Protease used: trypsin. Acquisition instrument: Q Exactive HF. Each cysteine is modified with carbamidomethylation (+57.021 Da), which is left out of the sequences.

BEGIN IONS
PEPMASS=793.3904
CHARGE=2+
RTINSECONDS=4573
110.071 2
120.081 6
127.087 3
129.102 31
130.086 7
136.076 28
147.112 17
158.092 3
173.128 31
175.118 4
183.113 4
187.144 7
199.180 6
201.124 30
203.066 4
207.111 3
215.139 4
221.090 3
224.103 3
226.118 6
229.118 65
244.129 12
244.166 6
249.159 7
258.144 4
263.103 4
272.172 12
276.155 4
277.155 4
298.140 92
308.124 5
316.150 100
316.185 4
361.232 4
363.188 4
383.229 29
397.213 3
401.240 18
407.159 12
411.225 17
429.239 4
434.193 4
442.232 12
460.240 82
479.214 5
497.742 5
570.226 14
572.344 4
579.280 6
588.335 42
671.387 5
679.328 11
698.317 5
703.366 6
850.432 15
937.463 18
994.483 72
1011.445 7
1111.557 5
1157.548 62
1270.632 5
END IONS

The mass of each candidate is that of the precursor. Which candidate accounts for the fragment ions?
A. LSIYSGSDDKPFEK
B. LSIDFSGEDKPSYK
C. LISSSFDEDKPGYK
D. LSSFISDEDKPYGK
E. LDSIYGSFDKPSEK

Candidate E: LDSIYGSFDKPSEK.

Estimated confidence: 0.99
Identified fragments:
imm F 120.08
y_1-H2O 129.10
y_1-NH3 130.09
imm Y 136.08
y_1 147.11
a_2 201.12
int(DS) 203.07
int(YG) 221.09
b_2 229.12
int(DK) 244.13
int(IY-CO) 249.16
y_2-H2O 258.14
int(FD) 263.10
y_2 276.16
int(IY) 277.16
b_3-H2O 298.14
int(YGS) 308.12
b_3 316.15
y_3 363.19
a_4 401.24
int(GSFD) 407.16
b_4-H2O 411.23
b_4 429.24
y_4-H2O 442.23
y_4 460.24
int(DSIY) 479.21
y_9²⁺ 497.74
y_10²⁺ 579.28
y_5 588.34
y_6 703.37
y_7 850.43
y_8 937.46
y_9 994.48
y_10 1157.55
y_11 1270.63